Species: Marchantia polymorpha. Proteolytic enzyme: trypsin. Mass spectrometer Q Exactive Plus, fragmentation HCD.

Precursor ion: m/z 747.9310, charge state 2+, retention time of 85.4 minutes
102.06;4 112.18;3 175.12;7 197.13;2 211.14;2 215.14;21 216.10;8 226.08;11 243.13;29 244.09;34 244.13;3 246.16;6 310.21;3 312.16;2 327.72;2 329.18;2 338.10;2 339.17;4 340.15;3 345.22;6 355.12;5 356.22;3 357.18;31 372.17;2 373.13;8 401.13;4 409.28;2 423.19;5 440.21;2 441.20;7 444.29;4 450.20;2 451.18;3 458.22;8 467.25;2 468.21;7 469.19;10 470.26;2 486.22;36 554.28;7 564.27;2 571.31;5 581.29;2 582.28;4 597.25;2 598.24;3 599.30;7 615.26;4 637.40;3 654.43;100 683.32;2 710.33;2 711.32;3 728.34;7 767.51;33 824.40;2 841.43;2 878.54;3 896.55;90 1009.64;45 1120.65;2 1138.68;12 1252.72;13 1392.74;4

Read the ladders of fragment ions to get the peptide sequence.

Precursor m/z 747.9310, charge 2+, neutral mass 1493.847 Da.

Starting from water plus a proton (19.018), the y series reads from the C-terminus:
y1 175.12: +156.10 = R
y2 246.16: +71.04 = A
y3 345.22: +99.06 = V
y4 444.29: +99.07 = V
y6 654.43: +210.14 = a mass that would fit L/I + P
y7 767.51: +113.08 = L/I
y8 896.55: +129.04 = E
y9 1009.64: +113.09 = L/I
y10 1138.68: +129.04 = E
y11 1252.72: +114.04 = N
End of the y ladder to MH+: 242.13 = a mass that would fit E + L/I, or K + N

Reading from the N-terminal end, the b series starts at a proton (1.007):
b2 243.13: +242.12 = a mass that would fit E + L/I, or K + N
b3 357.18: +114.05 = N
b4 486.22: +129.04 = E
b5 599.30: +113.08 = L/I
b6 728.34: +129.04 = E
b7 841.43: +113.09 = L/I

So far the sequence reads {242.12}NELEL{210.14}VVAR, with masses in place of the unread parts. Read L as L or I.

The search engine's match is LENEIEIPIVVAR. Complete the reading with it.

LE weighs 242.127, for the gap of 242.12.
PI weighs 210.137, for the gap of 210.14.
Calculated mass 1493.845 Da; observed 1493.847 Da.

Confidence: 99%
Assignments:
ion	m/z
y6	654.43
y8	896.55
y9	1009.64
b4	486.22
internal EN	244.09
y7	767.51
b3	357.18
b2	243.13
a2	215.14
y11	1252.72
y10	1138.68
internal EN-H2O	226.08
b4-NH3	469.19
internal EN-CO	216.10
a4	458.22
internal ENE	373.13
b4-H2O	468.21
b5	599.30
b6	728.34
y1	175.12
y3	345.22
y2	246.16
a5	571.31
internal ENE-H2O	355.12
imm. E	102.06
y4	444.29
b3-H2O	339.17
b5-NH3	582.28
y8-H2O	878.54
b6-NH3	711.32
b3-NH3	340.15
internal PIV	310.21
internal IEI	356.22
y6-NH3	637.40
internal EIE	372.17
b5-H2O	581.29
y6++	327.72
internal PIVV	409.28
a3	329.18
internal IP	211.14
b6-H2O	710.33
b7-NH3	824.40
b7	841.43